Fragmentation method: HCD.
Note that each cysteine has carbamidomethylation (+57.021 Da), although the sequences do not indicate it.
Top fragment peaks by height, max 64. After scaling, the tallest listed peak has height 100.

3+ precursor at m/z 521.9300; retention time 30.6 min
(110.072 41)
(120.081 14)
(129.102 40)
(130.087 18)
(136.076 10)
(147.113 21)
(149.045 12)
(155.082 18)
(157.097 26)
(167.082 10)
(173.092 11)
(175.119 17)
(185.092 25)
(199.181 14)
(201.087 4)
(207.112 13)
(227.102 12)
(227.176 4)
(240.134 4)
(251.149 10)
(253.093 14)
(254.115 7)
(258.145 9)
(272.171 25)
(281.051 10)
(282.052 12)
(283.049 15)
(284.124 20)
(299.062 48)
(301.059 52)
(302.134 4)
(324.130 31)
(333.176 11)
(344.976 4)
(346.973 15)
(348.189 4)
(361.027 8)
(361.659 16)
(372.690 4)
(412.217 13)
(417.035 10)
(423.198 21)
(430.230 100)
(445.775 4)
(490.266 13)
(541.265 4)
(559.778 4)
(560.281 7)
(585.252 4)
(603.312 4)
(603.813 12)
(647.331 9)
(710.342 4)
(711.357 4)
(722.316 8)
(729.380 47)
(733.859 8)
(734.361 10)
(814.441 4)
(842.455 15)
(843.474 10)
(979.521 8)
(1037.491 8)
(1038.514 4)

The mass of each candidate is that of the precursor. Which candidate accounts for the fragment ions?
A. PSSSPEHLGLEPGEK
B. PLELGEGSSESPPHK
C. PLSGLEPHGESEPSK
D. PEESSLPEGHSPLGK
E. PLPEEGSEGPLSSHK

A. Matched b and y ions: 13 for A, 2 for B, 2 for C, 4 for D and 3 for E.

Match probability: 0.90
Fragment ions: immonium H = 110.07; y1-H2O+ = 129.10; y1-NH3+ = 130.09; y1+ = 147.11; PG internal = 155.08; a2+ = 157.10; b2-H2O+ = 167.08; b2+ = 185.09; PE internal = 227.10; HL internal = 251.15; b3-H2O+ = 254.12; y2-H2O+ = 258.15; EPG internal = 284.12; y3+ = 333.18; b7++ = 361.66; y4-H2O+ = 412.22; y4+ = 430.23; y9++ = 490.27; y5-H2O+ = 541.27; b6+ = 585.25; y11++ = 603.31; b7+ = 722.32; y7+ = 729.38; y14++ = 733.86; y14++ iso1 = 734.36; y8+ = 842.46; y9+ = 979.52